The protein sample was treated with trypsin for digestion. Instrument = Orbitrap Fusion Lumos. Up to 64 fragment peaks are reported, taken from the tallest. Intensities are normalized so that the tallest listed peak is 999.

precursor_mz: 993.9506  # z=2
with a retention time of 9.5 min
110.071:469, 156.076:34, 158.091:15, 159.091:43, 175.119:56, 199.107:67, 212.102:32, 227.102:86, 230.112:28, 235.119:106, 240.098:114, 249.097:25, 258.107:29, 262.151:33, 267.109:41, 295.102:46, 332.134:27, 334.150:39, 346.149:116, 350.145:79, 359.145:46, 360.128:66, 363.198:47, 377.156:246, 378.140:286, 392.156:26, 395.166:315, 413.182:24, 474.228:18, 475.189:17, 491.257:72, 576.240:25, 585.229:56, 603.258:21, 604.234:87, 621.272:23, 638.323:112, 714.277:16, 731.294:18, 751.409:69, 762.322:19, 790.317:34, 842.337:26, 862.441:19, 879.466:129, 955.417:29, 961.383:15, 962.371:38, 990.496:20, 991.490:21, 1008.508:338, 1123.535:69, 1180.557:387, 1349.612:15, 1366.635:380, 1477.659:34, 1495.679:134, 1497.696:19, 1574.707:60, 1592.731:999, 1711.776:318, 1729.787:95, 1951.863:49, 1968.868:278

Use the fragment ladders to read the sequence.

The neutral mass of the precursor (m/z 993.9506, 2+) is 1985.887 Da.

Stepping through the y ions from the C-terminus, beginning from water plus a proton (19.018):
y1 175.119: +156.101 = R
y2 262.151: +87.032 = S
y3 363.198: +101.047 = T
y4 491.257: +128.059 = Q
y5 638.323: +147.066 = F
y6 751.409: +113.086 = L/I
y7 879.466: +128.057 = Q
y8 1008.508: +129.042 = E
y9 1123.535: +115.027 = D
y10 1180.557: +57.022 = G
y11 1366.635: +186.078 = W
y12 1495.679: +129.044 = E
y13 1592.731: +97.052 = P
y14 1729.787: +137.056 = H
Gap from the last y ion to MH+: 257.11 = a gap that fits A + W, or E + Q (order open)

b ions read from the N-terminal end; the starting point is a proton (1.007):
b2 258.107: +257.100 = a gap that fits A + W, or C(+57.02) + P, or E + Q (order open)
b3 395.166: +137.059 = H

So far the sequence reads <257.100>HPEWGDEQLFQTSR, with masses in place of the unread parts. L is written for L/I.

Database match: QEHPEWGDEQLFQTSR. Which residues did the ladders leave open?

Gap 257.100 -> QE (257.101)
The peptide's calculated mass is 1985.887 Da.

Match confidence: very high
Peaks accounted for: 110.071 imm. H, 158.091 y1-NH3, 159.091 imm. W, 175.119 y1, 199.107 int. PE-CO, 227.102 int. PE, 230.112 a2, 235.119 int. HP, 240.098 b2-H2O, 249.097 int. EH-H2O, 258.107 b2, 262.151 y2, 267.109 int. EH, 363.198 y3, 377.156 b3-H2O, 378.140 b3-NH3, 395.166 b3, 413.182 int. PEW, 474.228 y4-NH3, 475.189 b4-NH3, 491.257 y4, 585.229 int. PEWGD, 604.234 b5-NH3, 638.323 y5, 751.409 y6, 790.317 b6-NH3, 862.441 y7-NH3, 879.466 y7, 961.383 b8-H2O, 962.371 b8-NH3, 990.496 y8-H2O, 991.490 y8-NH3, 1008.508 y8, 1123.535 y9, 1180.557 y10, 1349.612 y11-NH3, 1366.635 y11, 1477.659 y12-H2O, 1495.679 y12, 1574.707 y13-H2O, 1592.731 y13, 1711.776 y14-H2O, 1729.787 y14